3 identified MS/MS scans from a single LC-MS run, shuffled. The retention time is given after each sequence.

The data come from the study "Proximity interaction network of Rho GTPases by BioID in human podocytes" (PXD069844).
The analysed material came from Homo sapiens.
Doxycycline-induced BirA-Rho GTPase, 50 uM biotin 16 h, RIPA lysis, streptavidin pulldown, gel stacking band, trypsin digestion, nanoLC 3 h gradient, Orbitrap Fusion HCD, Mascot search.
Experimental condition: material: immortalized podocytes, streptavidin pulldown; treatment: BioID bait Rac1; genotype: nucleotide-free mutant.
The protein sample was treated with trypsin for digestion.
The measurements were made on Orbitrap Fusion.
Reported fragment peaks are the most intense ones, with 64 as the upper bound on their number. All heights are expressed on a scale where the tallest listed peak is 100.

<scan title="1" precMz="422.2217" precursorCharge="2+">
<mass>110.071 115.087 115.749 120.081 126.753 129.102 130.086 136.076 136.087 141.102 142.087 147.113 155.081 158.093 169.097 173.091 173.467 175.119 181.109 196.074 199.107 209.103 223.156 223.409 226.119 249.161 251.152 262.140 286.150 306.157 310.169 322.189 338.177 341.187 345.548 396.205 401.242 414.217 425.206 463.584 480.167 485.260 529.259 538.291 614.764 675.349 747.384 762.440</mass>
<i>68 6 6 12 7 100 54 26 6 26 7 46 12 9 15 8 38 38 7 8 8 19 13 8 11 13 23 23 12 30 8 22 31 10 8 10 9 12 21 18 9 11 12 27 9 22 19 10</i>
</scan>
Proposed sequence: PAHLYDK, secure, 98%
Fragment ions: [(147.113, "y1"), (262.140, "y2"), (425.206, "y3"), (538.291, "y4"), (675.349, "y5"), (338.177, "y5^2"), (169.097, "b2"), (306.157, "b3"), (129.102, "y1-H2O"), (130.086, "y1-NH3"), (141.102, "a2"), (181.109, "internal AH-CO"), (209.103, "internal AH"), (223.156, "internal HL-CO"), (251.152, "internal HL"), (322.189, "internal AHL"), (414.217, "internal HLY"), (110.071, "Imm-H"), (136.076, "Imm-Y")]
RT (min): 25.0

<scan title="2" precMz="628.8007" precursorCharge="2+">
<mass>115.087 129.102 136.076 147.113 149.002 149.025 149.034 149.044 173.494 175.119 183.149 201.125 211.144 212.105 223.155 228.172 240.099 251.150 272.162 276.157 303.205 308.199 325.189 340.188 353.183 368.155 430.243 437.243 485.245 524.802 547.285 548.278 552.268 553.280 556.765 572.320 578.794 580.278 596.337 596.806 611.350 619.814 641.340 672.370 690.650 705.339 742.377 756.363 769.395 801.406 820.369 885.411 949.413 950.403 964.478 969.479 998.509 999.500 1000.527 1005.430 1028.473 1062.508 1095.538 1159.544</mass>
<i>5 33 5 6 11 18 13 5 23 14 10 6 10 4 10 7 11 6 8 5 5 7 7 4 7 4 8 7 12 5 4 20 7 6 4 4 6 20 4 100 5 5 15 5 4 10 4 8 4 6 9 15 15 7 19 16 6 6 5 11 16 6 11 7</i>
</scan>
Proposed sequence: PPLEDGAM(+15.99)PSAR, secure, 99%
Fragment ions: [(175.119, "y1"), (430.243, "y4"), (705.339, "y7"), (820.369, "y8"), (949.413, "y9"), (1062.508, "y10"), (1159.544, "y11"), (580.278, "y11^2"), (308.199, "b3"), (437.243, "b4"), (552.268, "b5"), (641.340, "y7-CH4SO"), (756.363, "y8-CH4SO"), (885.411, "y9-CH4SO"), (548.278, "y11-CH4SO^2"), (596.806, "prec-CH4SO^2")]
RT (min): 47.6

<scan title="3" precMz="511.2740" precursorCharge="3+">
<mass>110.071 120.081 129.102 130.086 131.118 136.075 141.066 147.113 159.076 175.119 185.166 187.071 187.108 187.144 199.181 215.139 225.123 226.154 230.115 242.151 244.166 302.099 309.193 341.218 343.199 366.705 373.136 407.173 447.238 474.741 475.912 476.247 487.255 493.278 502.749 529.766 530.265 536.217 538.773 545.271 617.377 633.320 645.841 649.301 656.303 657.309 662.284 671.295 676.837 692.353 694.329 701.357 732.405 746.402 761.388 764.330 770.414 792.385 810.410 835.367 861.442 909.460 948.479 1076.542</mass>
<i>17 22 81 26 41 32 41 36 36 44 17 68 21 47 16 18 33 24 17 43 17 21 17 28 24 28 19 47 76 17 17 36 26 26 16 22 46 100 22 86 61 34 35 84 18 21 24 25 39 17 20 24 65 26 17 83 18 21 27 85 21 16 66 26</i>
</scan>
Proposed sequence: LQTLQSEN(+0.98)SNLRK, secure, 99%
Fragment ions: [(147.113, "y1"), (617.377, "y5"), (309.193, "y5^2"), (732.405, "y6"), (366.705, "y6^2"), (861.442, "y7"), (948.479, "y8"), (474.741, "y8^2"), (1076.542, "y9"), (538.773, "y9^2"), (645.841, "y11^2"), (242.151, "b2"), (343.199, "b3"), (129.102, "y1-H2O"), (130.086, "y1-NH3"), (529.766, "y9-H2O^2"), (530.265, "y9-NH3^2"), (701.357, "y12-NH3^2"), (225.123, "b2-NH3")]
RT (min): 48.1